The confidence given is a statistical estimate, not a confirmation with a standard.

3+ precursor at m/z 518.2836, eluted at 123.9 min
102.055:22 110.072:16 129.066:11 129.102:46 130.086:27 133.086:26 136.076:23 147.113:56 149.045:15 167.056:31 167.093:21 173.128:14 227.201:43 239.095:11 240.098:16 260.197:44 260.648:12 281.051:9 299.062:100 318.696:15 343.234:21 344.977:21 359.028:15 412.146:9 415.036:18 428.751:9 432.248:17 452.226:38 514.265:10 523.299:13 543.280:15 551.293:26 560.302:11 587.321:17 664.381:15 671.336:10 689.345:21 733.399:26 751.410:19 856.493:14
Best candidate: [Carbamidomethyl]-SGIHVLSIEQGDLK [65%]; alternatively SGIH[Carbamidomethyl]VLSIEQGDLK [10%]
The doubt is over which residue is modified.
Observed mass: 1551.829 Da
Matched peaks (top candidate): E immonium 102.055, H immonium 110.072, y1-H2O 129.102, y1-NH3 130.086, y1 147.113, y2 260.197, y4 432.248, b4 452.226, a5 523.299, y5-NH3 543.280, b5 551.293, y5 560.302, b6 664.381, y6-H2O 671.336, y6 689.345, b7-H2O 733.399, b7 751.410

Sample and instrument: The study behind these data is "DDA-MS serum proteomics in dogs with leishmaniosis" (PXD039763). Organism: Canis lupus familiaris. Sample conditions: material: serum; extract: SCX elution 100 mM NH4HCO3. For digestion, trypsin was used. The mass spectrometer used for acquisition was Q Exactive.